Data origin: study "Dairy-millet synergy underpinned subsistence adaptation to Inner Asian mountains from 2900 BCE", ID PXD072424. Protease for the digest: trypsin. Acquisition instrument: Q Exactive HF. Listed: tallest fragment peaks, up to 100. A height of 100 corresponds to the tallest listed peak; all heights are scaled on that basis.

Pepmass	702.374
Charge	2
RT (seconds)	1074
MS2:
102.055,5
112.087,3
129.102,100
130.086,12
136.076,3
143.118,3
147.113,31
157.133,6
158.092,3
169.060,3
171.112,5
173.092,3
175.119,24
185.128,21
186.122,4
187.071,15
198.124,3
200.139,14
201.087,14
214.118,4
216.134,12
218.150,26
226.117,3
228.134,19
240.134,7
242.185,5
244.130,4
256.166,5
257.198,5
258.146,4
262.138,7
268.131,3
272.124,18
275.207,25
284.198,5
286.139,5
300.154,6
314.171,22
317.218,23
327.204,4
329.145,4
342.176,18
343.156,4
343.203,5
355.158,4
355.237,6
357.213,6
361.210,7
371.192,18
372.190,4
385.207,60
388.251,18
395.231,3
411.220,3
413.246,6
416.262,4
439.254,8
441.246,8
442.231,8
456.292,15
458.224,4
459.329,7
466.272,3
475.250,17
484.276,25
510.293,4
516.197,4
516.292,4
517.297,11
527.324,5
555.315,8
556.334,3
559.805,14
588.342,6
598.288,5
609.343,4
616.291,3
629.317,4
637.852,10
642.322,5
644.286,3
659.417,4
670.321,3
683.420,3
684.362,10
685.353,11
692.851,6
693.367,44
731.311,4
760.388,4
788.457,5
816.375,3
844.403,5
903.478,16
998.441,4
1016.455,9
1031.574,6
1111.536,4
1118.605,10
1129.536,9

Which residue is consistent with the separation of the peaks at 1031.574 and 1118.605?
The interval measures 87.031 and matches serine (S), residue mass 87.032.

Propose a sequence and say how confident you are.
EGVSKDEAEAIKK, probability 99%

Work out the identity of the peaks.
129.102: y1-18; 385.207: internal-AEAI; 693.367: precursor-18^2; 147.113: y1; 275.207: y2; 314.171: internal-EAI; 272.124: internal-AEA; 903.478: y8; 187.071: b2; 559.805: y10^2; 130.086: y1-17; 1118.605: y10; 637.852: y12^2; 1016.455: b10; 1129.536: b11; 459.329: y4; 1031.574: y9; 286.139: b3; 257.198: y2-18; 102.055: a1; 598.288: b6-18; 788.457: y7; 244.130: internal-GVS; 609.343: y11^2; 1111.536: b11-18; 998.441: b10-18; 258.146: a3; 355.158: b4-18; 516.292: y9^2; 629.317: b12^2; 226.117: internal-GVS-18; 816.375: b8; 169.060: b2-18; 268.131: b3-18; 616.291: b6

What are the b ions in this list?
b2, b3, b6, b8, b10, b11 and b12.

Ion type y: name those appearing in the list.
y1, y2, y4, y7, y8, y9, y10, y11 and y12.

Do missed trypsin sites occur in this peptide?
The missed-cleavage count is 2, with no cut after K5 and K12.